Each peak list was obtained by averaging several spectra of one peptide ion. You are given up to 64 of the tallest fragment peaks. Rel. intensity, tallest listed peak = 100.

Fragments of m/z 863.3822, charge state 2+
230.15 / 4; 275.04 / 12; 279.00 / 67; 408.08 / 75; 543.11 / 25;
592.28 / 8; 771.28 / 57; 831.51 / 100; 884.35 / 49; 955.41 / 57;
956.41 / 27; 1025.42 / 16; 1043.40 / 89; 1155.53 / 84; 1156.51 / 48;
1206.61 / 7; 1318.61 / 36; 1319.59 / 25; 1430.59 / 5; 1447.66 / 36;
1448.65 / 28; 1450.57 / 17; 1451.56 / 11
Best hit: MM(+15.99)EYLSALNHEDTR (60%); alternatively M(+15.99)MEYLSALNHEDTR (40%)
Fragment assignments for the leading candidate: 279.00 -> b2 | 408.08 -> b3 | 543.11 -> a4 | 771.28 -> y6 or b6 | 884.35 -> y7 | 955.41 -> y8 | 956.41 -> y8 M+1 | 1025.42 -> y9-NH3 | 1155.53 -> y10 | 1156.51 -> y10 M+1 | 1206.61 -> b10 | 1318.61 -> y11 | 1319.59 -> y11 M+1 | 1430.59 -> y12-NH3 | 1447.66 -> y12 | 1448.65 -> y12 M+1 | 1450.57 -> b12 | 1451.56 -> b12 M+1

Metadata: Origin (species): Zea mays. The data were collected using HCD fragmentation. MS2 resolution: low (0.5 m/z tolerance).